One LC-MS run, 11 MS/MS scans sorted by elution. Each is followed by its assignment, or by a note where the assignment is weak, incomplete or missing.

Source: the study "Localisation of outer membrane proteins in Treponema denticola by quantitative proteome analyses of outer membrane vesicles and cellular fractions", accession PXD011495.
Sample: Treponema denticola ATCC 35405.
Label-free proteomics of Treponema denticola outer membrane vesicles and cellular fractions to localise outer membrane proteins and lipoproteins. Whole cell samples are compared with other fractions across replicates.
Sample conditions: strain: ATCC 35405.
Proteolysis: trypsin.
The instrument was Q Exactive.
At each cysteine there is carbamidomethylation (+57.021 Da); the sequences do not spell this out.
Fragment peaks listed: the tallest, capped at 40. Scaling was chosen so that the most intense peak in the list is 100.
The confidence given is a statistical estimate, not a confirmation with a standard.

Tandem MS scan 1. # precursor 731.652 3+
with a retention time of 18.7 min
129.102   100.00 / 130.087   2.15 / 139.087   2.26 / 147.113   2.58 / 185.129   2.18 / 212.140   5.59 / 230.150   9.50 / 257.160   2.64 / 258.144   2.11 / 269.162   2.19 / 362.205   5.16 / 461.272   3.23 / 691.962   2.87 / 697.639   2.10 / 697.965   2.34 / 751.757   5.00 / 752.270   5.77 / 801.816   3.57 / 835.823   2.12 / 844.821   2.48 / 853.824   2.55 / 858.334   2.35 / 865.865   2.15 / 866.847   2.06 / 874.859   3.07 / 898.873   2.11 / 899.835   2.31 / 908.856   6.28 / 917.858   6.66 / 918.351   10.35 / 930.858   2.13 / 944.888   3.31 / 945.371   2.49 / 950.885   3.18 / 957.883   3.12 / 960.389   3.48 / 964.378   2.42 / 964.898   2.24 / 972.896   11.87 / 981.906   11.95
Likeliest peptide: none found
Measured neutral mass: 2191.934 Da

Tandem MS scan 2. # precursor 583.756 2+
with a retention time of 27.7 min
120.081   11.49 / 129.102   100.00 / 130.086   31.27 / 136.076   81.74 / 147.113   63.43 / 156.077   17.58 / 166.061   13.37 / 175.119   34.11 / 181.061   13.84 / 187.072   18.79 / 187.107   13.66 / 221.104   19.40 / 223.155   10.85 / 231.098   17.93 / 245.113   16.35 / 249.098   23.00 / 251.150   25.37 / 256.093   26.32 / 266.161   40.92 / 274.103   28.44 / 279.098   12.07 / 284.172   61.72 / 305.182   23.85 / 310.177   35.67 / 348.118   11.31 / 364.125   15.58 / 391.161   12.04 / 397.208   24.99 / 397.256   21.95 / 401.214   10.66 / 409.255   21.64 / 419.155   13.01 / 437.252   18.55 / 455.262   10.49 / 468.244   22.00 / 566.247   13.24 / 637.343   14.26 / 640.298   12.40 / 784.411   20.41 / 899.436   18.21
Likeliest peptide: unidentified
Measured neutral mass: 1165.497 Da

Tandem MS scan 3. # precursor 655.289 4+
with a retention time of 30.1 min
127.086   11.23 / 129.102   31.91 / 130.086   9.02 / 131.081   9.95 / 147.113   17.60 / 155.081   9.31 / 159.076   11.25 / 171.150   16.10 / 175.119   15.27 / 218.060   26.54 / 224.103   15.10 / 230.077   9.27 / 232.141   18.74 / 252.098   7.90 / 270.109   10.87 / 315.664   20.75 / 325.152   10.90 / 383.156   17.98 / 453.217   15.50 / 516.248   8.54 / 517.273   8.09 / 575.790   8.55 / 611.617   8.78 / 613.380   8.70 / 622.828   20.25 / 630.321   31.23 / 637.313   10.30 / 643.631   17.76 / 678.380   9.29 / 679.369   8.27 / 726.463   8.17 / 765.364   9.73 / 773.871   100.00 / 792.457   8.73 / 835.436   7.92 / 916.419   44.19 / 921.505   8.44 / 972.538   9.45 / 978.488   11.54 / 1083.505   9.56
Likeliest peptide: unidentified
Measured neutral mass: 2617.127 Da

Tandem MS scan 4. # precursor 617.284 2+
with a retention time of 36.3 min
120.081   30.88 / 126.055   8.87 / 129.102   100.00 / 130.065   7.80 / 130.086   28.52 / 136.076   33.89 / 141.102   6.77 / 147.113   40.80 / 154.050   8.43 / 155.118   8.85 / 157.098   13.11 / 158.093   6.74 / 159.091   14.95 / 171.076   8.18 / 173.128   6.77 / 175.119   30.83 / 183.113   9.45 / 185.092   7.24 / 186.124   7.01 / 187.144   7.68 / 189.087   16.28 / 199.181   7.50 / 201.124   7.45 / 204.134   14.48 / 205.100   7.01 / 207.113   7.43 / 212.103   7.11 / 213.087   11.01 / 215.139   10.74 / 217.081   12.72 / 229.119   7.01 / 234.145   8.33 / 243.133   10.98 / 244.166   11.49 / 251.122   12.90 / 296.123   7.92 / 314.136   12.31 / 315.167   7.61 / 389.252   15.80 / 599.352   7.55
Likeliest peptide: KPDYYM(+15.99)WSK
Chance of being right: 0.50
Measured neutral mass: 1232.553 Da
Matched peaks: y1 = 147.11, y2 = 234.15, y1-H2O = 129.10, y1-NH3 = 130.09, Y immonium = 136.08, W immonium = 159.09

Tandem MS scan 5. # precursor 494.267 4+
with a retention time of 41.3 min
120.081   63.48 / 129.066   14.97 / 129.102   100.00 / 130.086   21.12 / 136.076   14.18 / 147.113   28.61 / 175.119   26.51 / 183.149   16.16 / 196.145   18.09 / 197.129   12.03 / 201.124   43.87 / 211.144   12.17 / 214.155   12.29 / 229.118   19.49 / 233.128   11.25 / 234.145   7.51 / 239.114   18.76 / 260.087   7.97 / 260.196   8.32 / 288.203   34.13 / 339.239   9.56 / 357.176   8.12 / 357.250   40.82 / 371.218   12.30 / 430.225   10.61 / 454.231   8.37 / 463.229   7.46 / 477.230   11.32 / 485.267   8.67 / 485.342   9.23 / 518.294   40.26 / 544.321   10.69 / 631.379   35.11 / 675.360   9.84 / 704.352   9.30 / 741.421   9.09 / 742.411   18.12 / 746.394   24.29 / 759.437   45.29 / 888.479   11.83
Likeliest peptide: HTSKPYAGQFSGDIKPLK
Chance of being right: 0.90
Chemical formula: C90H140N24O26
Intensity explained: 40%
Measured neutral mass: 1973.039 Da
Matched peaks: y1 = 147.11, y2 = 260.20, y3 = 357.25, y4 = 485.34, b2 = 239.11, y1-H2O = 129.10, y1-NH3 = 130.09, y3-H2O = 339.24, b9-NH3++ = 477.23, internal-SGD = 260.09, F immonium = 120.08, Y immonium = 136.08

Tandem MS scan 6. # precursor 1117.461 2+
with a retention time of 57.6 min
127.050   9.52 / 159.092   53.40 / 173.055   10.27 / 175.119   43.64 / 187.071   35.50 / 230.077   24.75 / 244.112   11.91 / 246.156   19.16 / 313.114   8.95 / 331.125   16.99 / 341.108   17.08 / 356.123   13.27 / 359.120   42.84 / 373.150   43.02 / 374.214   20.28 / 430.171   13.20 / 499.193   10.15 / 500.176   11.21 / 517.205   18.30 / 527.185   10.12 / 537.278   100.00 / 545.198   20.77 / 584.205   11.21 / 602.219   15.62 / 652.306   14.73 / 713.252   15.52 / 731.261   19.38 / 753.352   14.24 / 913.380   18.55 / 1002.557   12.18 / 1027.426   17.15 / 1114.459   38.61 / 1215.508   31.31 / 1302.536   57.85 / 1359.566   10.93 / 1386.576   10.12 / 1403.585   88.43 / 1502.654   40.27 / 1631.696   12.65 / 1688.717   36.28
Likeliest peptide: no confident match
Measured neutral mass: 2232.907 Da

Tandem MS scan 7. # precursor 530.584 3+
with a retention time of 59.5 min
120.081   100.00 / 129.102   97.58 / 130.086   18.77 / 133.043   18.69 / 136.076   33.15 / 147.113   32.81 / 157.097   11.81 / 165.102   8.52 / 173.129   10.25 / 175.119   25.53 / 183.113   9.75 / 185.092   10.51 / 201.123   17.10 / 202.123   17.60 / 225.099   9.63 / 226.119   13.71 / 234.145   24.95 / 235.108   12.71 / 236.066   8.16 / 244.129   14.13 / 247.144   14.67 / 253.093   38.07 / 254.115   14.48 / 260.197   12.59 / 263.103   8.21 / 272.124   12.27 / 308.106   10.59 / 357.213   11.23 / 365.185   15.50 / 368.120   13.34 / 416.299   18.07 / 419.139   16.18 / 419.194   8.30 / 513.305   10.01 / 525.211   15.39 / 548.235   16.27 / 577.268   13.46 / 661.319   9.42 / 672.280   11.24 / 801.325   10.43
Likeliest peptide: IKDFEGVEFCMSK
Chance of being right: 0.99
Chemical formula: C70H108N16O22S2
Intensity explained: 48%
Measured neutral mass: 1588.730 Da
Matched peaks: y1 = 147.11, y2 = 234.15, y3 = 365.19, y4 = 525.21, y5 = 672.28, y6 = 801.33, b3 = 357.21, y1-H2O = 129.10, y1-NH3 = 130.09, b4-NH3++ = 244.13, F immonium = 120.08, C(cam) immonium = 133.04

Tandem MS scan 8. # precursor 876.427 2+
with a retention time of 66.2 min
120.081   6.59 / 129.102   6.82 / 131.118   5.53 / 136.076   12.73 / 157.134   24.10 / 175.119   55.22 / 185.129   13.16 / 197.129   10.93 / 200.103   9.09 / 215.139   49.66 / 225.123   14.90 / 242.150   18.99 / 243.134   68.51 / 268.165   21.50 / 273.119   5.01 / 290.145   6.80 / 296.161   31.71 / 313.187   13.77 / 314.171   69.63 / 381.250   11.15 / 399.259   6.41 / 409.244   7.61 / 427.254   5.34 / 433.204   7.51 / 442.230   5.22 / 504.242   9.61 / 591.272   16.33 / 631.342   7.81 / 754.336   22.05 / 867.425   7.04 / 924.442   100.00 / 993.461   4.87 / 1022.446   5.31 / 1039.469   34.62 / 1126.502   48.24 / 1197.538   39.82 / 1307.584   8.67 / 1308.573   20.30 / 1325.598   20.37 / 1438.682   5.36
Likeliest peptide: not identified
Measured neutral mass: 1750.839 Da

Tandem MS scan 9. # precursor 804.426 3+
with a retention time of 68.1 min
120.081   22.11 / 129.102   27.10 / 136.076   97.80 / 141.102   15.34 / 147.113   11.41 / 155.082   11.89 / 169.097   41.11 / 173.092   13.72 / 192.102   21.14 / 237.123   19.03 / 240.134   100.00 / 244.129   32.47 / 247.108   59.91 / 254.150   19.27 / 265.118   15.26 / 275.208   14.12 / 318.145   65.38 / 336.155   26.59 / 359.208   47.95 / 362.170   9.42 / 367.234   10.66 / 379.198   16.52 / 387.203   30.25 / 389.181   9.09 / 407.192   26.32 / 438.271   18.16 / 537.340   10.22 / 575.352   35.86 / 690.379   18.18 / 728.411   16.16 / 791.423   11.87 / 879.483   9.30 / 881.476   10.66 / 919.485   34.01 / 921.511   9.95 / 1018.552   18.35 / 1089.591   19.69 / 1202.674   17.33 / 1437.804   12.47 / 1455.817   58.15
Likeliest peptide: unknown
Measured neutral mass: 2410.256 Da

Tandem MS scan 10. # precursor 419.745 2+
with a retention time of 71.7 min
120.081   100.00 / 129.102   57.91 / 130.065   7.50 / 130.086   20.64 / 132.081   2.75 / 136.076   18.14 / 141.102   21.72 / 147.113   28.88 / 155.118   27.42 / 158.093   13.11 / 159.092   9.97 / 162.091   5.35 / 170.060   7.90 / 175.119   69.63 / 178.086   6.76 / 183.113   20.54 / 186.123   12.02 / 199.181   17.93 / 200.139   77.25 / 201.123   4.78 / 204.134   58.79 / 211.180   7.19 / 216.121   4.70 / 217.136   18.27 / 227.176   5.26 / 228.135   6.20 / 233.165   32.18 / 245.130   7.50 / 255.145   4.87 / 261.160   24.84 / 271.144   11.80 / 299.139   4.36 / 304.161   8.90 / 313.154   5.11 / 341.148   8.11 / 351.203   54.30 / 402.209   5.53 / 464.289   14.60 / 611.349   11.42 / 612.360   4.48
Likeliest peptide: NIFLFGK
Chance of being right: 0.85
Chemical formula: C42H63N9O9
Intensity explained: 59%
Measured neutral mass: 837.475 Da
Matched peaks: y1 = 147.11, y2 = 204.13, y3 = 351.20, y4 = 464.29, b2 = 228.14, y1-H2O = 129.10, y1-NH3 = 130.09, y2-H2O = 186.12, a2 = 200.14, internal-IF-CO = 233.17, internal-IF = 261.16, F immonium = 120.08

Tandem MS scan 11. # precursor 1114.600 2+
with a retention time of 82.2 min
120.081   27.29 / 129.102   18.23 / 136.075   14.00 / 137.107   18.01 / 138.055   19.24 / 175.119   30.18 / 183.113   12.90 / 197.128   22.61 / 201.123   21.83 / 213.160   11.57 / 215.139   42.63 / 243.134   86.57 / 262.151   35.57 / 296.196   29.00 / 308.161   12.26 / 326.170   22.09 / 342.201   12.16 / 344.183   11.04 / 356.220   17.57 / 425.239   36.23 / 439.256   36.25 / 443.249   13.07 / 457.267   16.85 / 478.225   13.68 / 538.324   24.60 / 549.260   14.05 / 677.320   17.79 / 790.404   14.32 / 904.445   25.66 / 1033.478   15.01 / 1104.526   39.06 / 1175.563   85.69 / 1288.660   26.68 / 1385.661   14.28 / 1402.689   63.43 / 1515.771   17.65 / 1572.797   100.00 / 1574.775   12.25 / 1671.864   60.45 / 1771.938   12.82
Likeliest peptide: unidentified
Measured neutral mass: 2227.185 Da